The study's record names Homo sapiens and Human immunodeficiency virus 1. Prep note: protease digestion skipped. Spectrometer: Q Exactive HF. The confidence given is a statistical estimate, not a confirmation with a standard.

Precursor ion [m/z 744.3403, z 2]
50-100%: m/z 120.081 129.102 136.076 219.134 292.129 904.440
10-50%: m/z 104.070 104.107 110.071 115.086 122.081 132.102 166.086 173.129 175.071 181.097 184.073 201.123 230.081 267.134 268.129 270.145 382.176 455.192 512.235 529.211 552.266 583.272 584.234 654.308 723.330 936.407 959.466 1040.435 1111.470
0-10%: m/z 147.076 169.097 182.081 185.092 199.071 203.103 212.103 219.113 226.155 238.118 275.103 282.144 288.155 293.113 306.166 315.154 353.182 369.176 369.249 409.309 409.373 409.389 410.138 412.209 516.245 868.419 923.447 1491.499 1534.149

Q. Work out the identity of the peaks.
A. {"132.102": "y1 +L", "219.134": "y2 +S", "306.166": "y3 +S", "959.466": "y10", "219.113": "b2 +FA", "382.176": "b3 +Y", "529.211": "b4 +M(+15.99)", "1040.435": "b9", "1111.470": "b10 +A", "201.123": "y2-H2O", "288.155": "y3-H2O", "512.235": "PPTSE internal", "583.272": "PPTSEA internal", "120.081": "imm. F", "136.076": "imm. Y"}

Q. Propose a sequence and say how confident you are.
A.
#1 FAYM(+15.99)PPTSEAASSL (prob. 99%)

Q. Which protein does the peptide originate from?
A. Tapasin (TAPBP, O15533, Homo sapiens), residues 182 to 195.

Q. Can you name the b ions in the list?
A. b2, b3, b4, b9 and b10.

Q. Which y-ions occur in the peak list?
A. y1, y2, y3 and y10.